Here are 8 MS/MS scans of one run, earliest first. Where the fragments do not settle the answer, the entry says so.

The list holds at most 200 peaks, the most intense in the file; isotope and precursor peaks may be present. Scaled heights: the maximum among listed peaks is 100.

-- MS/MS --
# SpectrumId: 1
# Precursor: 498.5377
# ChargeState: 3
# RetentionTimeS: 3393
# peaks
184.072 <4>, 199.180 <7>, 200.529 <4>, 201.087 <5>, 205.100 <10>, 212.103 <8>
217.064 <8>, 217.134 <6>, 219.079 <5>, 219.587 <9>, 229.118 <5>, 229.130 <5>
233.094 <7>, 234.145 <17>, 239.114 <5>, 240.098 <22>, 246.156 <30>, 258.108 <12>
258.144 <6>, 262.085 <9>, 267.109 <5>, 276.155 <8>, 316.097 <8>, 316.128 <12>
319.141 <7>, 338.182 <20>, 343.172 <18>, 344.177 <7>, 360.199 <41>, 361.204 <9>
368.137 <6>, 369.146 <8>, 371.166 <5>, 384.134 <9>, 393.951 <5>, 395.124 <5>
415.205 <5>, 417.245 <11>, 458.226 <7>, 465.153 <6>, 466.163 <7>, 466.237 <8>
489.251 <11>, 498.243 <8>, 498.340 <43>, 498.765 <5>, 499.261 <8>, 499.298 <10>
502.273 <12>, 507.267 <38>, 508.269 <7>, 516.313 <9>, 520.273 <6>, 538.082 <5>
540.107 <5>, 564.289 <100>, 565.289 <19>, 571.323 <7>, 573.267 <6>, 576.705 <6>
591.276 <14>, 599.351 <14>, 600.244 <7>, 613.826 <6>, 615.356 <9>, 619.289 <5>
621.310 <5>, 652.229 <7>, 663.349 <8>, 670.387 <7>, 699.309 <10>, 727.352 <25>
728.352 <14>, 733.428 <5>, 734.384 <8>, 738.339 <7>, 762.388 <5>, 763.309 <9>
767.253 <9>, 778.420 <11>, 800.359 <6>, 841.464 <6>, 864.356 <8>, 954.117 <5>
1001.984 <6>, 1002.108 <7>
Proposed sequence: VKNAEGDYGFNAR and an iron(III) ion in place of three protons (+52.911 Da), position not fixed by the fragments
Certainty: 0.90
Alternatives: nothing close
Fragment matches: 229.13: y2-NH3, 246.16: y2, 319.14: internal GFN, 343.17: y3-NH3, 344.18: y3-NH3 13C, 360.20: y3, 361.20: y3 13C, 384.13: b7++, 507.27: y4, 508.27: y4 13C, 564.29: y5, 565.29: y5 13C, 576.71: y10++, 652.23: b6, 727.35: y6, 728.35: y6 13C, 767.25: b7

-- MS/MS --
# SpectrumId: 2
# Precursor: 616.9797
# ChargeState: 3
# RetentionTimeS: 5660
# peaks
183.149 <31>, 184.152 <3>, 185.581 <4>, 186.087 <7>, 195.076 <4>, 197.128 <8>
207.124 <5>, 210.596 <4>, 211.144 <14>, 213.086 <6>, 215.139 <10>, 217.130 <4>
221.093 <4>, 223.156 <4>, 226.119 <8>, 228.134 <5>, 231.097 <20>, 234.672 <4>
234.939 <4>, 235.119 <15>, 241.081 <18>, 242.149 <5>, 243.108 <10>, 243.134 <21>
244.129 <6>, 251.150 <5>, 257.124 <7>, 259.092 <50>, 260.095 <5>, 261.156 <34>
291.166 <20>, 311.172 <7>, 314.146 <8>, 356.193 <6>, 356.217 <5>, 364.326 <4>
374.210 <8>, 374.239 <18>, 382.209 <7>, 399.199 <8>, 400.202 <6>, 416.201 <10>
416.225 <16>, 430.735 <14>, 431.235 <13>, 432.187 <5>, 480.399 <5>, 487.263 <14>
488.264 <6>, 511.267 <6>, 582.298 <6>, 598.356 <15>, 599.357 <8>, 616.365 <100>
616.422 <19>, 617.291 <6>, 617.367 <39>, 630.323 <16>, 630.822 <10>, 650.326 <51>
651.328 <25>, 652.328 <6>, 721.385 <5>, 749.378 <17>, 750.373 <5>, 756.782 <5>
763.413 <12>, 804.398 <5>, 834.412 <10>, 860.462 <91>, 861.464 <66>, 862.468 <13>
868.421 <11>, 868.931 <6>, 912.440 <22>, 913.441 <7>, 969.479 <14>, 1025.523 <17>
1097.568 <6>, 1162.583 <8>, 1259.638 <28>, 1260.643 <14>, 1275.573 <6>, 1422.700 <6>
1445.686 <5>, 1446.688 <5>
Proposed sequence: LGANAYPHLYGGSSGLKGS
Certainty: 0.99
Alternatives: nothing close
Elemental formula: C82H125N23O26 | Bond coverage: 11 of 18 | Residues whose order the peaks leave open: G2-A3, G11-G15, K17-S19
Fragment matches: 242.15: b3, 291.17: y3, 356.19: b4, 630.32: y13++, 630.82: y13++ 13C, 749.38: y9, 804.40: y16++, 868.42: y18++, 912.44: y10, 913.44: y10 13C, 1025.52: y11, 1162.58: y12, 1259.64: y13, 1260.64: y13 13C, 1422.70: y14, 1445.69: b15, 1446.69: b15 13C

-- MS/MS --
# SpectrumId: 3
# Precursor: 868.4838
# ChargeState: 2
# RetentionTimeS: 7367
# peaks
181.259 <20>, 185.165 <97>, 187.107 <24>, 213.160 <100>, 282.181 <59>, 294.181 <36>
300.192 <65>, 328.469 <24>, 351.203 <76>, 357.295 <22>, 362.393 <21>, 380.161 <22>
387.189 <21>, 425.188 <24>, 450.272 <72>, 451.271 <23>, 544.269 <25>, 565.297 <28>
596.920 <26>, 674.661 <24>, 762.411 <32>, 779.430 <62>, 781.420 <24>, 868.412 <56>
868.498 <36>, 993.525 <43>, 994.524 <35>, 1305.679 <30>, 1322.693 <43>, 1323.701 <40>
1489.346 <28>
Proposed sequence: IVSISNKDVTIDVGFK with an M+1 precursor
Certainty: 0.99
Alternatives: nothing close
Elemental formula: C78H131N19O25 | Bond coverage: 9 of 15 | Residues whose order the peaks leave open: I1-V2, S5-K7, D8-V9, T10-I11, F15-K16
Fragment matches: 185.17: a2, 187.11: internal VS, 213.16: b2, 282.18: b3-H2O, 294.18: y2, 300.19: b3, 351.20: y3, 450.27: y4, 451.27: y4 13C, 565.30: y5, 762.41: y7-NH3, 779.43: y7, 993.53: y9, 994.52: y9 13C, 1305.68: y12-NH3, 1322.69: y12, 1323.70: y12 13C

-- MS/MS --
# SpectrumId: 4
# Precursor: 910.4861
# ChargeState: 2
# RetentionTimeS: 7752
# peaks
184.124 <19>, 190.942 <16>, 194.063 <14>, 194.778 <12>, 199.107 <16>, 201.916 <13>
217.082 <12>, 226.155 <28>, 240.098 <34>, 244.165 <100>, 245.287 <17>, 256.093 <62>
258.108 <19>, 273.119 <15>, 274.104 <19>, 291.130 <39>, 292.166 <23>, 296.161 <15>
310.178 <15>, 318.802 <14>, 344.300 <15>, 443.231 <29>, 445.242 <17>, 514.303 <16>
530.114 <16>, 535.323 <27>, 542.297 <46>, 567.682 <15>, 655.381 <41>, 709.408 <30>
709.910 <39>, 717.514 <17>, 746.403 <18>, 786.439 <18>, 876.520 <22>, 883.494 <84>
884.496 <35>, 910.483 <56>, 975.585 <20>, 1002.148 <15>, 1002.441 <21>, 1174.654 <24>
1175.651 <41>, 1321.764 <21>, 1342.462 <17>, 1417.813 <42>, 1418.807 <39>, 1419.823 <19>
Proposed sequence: GSEQPPTFVILDYKPK with an M+1 precursor
Certainty: 0.90
Alternatives: nothing close
Elemental formula: C85H131N19O25 | Bond coverage: 6 of 15 | Residues whose order the peaks leave open: G1-E3, P5-F8, I10-D12, Y13-K14, P15-K16
Fragment matches: 226.16: y2-H2O, 244.17: y2, 256.09: b3-H2O, 274.10: b3, 296.16: internal PPT, 443.23: internal PPTF, 445.24: internal PTFV, 535.32: y4, 542.30: internal PPTFV, 655.38: internal PPTFVI, 709.41: y12++, 709.91: y12++ 13C, 746.40: y6-NH3, 876.52: y7, 975.59: y8, 1417.81: y12, 1418.81: y12 13C, 1419.82: y12 13C2

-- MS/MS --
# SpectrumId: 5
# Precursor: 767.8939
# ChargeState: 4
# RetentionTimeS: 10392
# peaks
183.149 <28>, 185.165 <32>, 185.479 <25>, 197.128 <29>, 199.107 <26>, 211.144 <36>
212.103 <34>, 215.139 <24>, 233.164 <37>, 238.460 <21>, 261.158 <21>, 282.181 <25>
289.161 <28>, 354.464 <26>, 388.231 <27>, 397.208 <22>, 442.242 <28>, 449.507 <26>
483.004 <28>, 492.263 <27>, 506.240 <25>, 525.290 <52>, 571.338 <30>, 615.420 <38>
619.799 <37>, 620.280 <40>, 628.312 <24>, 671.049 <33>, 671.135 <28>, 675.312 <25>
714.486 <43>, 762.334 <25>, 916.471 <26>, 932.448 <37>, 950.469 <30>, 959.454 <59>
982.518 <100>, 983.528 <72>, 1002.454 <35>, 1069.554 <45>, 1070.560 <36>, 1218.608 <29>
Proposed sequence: QTLDHPVTGPGSTLVSIFM[Oxidation]SPFNVHVNR with an M+2 precursor
Certainty: 0.55
Alternatives: QTLDHPVTGP[Oxidation]GSTLVSIFMSPFNVHVNR with an M+2 precursor [0.05]
Fragment matches under the best match: 212.10: b2-H2O, 289.16: y2, 388.23: y3, 525.29: y4, 675.31: b6-NH3, 932.45: b9-NH3, 982.52: y8, 983.53: y8 13C, 1069.55: y9, 1070.56: y9 13C

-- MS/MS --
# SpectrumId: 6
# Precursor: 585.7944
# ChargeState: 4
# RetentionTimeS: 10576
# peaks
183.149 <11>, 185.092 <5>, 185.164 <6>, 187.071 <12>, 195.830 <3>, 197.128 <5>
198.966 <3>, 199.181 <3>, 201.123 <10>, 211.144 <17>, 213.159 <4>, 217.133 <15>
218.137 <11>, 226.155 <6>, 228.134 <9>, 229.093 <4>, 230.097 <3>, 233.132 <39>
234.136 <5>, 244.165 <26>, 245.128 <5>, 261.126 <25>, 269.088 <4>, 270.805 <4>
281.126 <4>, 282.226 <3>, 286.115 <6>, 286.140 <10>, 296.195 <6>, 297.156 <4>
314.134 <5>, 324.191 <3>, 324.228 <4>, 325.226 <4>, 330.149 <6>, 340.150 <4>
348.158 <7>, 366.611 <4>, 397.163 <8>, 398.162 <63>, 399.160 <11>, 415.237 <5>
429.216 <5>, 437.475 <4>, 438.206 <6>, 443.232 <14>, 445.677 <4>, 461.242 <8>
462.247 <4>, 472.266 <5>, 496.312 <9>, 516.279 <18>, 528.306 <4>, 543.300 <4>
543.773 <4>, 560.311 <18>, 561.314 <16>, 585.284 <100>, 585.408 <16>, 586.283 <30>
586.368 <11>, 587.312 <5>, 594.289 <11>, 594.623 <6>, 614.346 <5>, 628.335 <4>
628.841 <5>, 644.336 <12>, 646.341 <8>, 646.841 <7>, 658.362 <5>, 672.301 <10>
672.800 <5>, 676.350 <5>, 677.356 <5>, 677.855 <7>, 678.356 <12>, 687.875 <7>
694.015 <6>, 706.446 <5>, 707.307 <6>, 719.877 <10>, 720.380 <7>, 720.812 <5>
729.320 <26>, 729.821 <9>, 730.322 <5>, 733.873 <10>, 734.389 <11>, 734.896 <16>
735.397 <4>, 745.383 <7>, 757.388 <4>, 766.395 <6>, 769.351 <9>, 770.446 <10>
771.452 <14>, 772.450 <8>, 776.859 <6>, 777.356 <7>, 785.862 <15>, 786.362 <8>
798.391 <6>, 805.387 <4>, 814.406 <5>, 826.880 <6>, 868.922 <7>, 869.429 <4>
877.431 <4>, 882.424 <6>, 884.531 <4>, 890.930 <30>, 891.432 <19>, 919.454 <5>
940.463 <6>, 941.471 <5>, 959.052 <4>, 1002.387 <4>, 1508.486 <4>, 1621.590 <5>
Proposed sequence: M[Oxidation]LSIVPLLNGGGLFETGAGGSAPK with a calcium ion in place of two protons (+37.947 Da); the site is not settled
Certainty: 0.40
Alternatives: nothing close
Fragment matches: 197.13: b2-CH4SO, 226.16: y2-H2O, 228.13: internal GGL, 229.09: internal NGG, 233.13: a2, 234.14: a2 13C, 244.17: y2, 261.13: b2, 286.12: internal NGGG, 324.23: internal PLL, 330.15: b3-H2O, 348.16: b3, 443.23: b4-H2O, 461.24: b4, 462.25: b4 13C, 496.31: b5-CH4SO, 516.28: y6, 560.31: b5, 644.34: y8, 672.30: y15++, 672.80: y15++ 13C, 706.45: b7-CH4SO, 720.81: y16-NH3++, 729.32: y16++, 729.82: y16++ 13C, 730.32: y16++ 13C2, 745.38: y9, 770.45: b7, 776.86: y17-H2O++, 777.36: y17-NH3++, 785.86: y17++, 786.36: y17++ 13C, 882.42: y19-NH3++, 890.93: y19++, 891.43: y19++ 13C, 940.46: y20++

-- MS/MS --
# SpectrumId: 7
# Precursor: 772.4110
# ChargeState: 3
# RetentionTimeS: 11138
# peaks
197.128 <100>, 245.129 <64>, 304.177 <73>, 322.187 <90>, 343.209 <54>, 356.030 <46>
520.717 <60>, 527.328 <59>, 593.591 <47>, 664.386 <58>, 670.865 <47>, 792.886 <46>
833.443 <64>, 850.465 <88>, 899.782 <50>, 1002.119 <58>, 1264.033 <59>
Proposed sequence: ALHPVMPFITDEIWHAIAPR with an M+1 precursor
Certainty: 0.90
Alternatives: nothing close
Elemental formula: C109H164N28O26S | Bond coverage: 6 of 19 | Residues whose order the peaks leave open: A1-H3, P4-M6, P7-I13, A16-I17, A18-R20
Fragment matches: 197.13: internal PV, 245.13: internal PF, 304.18: b3-H2O, 322.19: b3, 343.21: y3, 527.33: y5, 664.39: y6, 833.44: y14++, 850.47: y7

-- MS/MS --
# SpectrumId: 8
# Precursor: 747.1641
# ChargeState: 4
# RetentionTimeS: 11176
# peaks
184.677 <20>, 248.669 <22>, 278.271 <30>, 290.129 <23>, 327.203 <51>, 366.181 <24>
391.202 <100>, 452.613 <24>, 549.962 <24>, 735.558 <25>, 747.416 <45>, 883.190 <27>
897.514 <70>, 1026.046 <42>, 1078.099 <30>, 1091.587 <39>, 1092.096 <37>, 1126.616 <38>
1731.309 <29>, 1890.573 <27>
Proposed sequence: LIDRNTLALDLTEDVRETLLLSVPM[Oxidation]K with an M+1 precursor
Certainty: 0.60
Alternatives: nothing close
Fragment matches: 327.20: y3-CH4SO, 391.20: y3, 897.51: b8, 1026.05: b18-H2O++, 1091.59: b19++, 1092.10: b19++ 13C

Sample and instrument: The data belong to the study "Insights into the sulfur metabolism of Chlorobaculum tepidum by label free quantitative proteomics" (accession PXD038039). Sample species: Chlorobaculum tepidum TLS. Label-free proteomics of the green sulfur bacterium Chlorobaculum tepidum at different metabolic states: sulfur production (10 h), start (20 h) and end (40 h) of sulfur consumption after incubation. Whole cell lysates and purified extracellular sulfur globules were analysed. Experimental condition: material: whole cell lysate; time: 40 hours post incubation. Peptides were generated by digestion with trypsin. Precursors were fragmented using HCD.